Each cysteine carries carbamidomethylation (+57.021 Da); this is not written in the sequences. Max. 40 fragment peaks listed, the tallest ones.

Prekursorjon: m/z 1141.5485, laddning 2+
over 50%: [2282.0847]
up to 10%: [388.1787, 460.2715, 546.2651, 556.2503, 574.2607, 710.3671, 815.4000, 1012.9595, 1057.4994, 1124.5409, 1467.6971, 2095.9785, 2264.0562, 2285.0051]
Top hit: SVNSWLQNQTGDEISYEALK (0.90)
Mods: none; Calculated monoisotopic mass: 2281.0863 Da; Explained intensity: 91%; Bonds covered: 8 of 19; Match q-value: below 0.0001; Protein match: Sulfhydryl oxidase (qsox1, A0A8D0CYQ7); Precursor neutral mass: 2281.082 Da; Residues the ladder does not order: S1-V2, N3-S4, L6-Q7, N8-Q9, G11-I14, S15-Y16, E17-K20
Assigned peaks: 388.1787 [b4], 460.2715 [y4], 546.2651 [a5], 556.2503 [b5-H2O], 574.2607 [b5], 710.3671 [y6], 815.4000 [b7], 1057.4994 [b9], 1124.5409 [y10], 1467.6971 [y13], 2095.9785 [y18], 2282.0847 [precursor]

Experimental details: Enzyme used for proteolysis: trypsin. Which instrument? timsTOF Pro.